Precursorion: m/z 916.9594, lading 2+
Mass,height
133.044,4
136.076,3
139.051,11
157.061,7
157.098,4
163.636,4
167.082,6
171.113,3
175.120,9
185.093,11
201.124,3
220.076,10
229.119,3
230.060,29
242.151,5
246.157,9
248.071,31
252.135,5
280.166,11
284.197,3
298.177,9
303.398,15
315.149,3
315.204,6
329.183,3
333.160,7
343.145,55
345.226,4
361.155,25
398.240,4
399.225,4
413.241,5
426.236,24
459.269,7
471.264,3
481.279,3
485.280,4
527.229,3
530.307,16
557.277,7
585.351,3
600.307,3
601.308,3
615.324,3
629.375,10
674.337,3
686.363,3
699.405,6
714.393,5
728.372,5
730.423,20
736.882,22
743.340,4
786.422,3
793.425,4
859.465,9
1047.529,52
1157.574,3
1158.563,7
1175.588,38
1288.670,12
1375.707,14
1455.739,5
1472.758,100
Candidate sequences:
- C(cam)SIPSLQMGETVANVAR: 0.99
Modified residues: carbamidomethylation on C1 | Calculated monoisotopic mass: 1831.8921 Da | Mass error: +6.6 ppm | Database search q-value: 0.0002 | Precursor neutral mass: 1831.904 Da | Order taken from the database: C1-S2, M8-G9
Assignments: 133.044 [a1]; 157.098 [int PS-CO]; 167.082 [int PS-H2O]; 171.113 [int VA]; 175.120 [y1]; 185.093 [int PS]; 201.124 [int SI]; 220.076 [a2]; 230.060 [b2-H2O]; 242.151 [int LQ]; 246.157 [y2]; 248.071 [b2]; 280.166 [int SIP-H2O]; 298.177 [int SIP]; 329.183 [int SLQ]; 333.160 [a3]; 343.145 [b3-H2O]; 345.226 [y3]; 361.155 [b3]; 426.236 [int PSLQ]; 459.269 [y4]; 527.229 [b5-H2O]; 530.307 [y5]; 557.277 [int PSLQM]; 629.375 [y6]; 728.372 [y14-NH3(2+)]; 730.423 [y7]; 736.882 [y14(2+)]; 793.425 [y15(2+)]; 859.465 [y8]; 1047.529 [y10]; 1157.574 [y11-H2O]; 1158.563 [y11-NH3]; 1175.588 [y11]; 1288.670 [y12]; 1375.707 [y13]; 1455.739 [y14-NH3]; 1472.758 [y14]

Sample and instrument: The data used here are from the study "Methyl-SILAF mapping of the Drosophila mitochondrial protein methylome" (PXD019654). Organism of origin: Drosophila melanogaster. The proteins had been digested by trypsin. Fragment ions were generated by HCD.